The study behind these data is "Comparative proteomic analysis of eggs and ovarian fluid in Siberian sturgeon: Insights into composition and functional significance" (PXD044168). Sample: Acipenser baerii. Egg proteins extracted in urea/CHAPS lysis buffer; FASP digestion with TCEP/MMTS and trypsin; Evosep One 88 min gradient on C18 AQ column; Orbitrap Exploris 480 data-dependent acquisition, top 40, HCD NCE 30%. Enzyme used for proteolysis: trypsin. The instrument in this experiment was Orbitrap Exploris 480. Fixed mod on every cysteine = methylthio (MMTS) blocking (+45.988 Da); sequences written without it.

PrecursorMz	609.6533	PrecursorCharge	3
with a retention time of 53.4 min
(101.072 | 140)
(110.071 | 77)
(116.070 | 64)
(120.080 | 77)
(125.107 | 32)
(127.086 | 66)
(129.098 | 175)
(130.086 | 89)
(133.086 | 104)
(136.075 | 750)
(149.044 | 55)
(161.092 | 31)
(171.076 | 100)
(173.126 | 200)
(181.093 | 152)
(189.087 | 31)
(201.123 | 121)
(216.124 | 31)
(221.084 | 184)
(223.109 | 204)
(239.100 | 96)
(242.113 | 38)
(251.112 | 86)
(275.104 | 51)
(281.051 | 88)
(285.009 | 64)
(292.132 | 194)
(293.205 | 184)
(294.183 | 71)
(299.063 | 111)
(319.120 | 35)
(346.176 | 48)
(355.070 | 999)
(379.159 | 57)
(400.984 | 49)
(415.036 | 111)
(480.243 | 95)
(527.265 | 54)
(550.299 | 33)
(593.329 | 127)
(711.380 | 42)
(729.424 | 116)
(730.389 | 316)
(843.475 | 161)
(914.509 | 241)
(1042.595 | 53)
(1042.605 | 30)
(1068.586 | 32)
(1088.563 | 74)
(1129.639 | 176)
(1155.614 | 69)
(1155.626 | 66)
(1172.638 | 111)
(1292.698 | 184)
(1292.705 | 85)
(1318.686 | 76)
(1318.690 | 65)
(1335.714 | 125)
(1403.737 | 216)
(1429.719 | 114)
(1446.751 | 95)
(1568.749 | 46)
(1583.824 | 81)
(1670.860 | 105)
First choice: no reliable match
Neutral mass: 1825.938 Da